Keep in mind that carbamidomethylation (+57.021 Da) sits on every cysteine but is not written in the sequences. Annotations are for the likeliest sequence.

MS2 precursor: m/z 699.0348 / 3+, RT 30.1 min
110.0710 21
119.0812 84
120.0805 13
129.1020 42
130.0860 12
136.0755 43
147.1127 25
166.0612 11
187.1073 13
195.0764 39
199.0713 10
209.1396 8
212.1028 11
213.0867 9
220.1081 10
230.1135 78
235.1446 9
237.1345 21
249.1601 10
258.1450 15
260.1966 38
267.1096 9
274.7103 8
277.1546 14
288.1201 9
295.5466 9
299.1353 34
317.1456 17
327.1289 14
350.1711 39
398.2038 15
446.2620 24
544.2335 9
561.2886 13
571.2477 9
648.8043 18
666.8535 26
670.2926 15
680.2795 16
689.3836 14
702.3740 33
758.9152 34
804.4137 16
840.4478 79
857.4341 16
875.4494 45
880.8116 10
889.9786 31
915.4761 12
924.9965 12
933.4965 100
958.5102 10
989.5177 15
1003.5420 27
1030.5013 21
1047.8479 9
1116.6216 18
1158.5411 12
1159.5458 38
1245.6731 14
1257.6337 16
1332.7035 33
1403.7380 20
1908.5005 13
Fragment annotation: 147.1127 y_1, 260.1966 y_2, 446.2620 y_4, 561.2886 y_5, 689.3836 y_6, 804.4137 y_7, 875.4494 y_8, 1003.5420 y_9, 1116.6216 y_10, 1245.6731 y_11, 1332.7035 y_12, 666.8535 y_12^2, 1403.7380 y_13, 702.3740 y_13^2, 758.9152 y_14^2, 840.4478 y_15^2, 889.9786 y_16^2, 933.4965 y_17^2, 230.1135 b_2, 317.1456 b_3, 129.1020 y_1-H2O, 130.0860 y_1-NH3, 857.4341 y_8-H2O, 212.1028 b_2-H2O, 213.0867 b_2-NH3, 299.1353 b_3-H2O, 398.2038 b_4-H2O, 187.1073 internal SV, 249.1601 internal YL-CO, 277.1546 internal YL, 288.1201 internal ASE, 350.1711 internal SVY, 136.0755 imm(Y)
Proposed sequence: TQSVYLASEIKADKDGEIK
Confidence: very high, 99%
Mods: none | Mass error: -0.9 ppm | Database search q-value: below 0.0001 | Observed mass: 2094.083 Da | Order not fixed by the main ion series: T1-Q2, G16-E17

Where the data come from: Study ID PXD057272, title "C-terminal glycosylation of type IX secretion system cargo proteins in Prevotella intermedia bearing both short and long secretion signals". Sample from Prevotella intermedia ATCC 25611 = DSM 20706. Conditions of this sample: strain: ATCC 25611; medium: brain-heart infusion and tryptic soy broth with hemin, vitamin K and cysteine; time: 24 h growth. Proteins were digested with trypsin. Instrument | Orbitrap Fusion Lumos.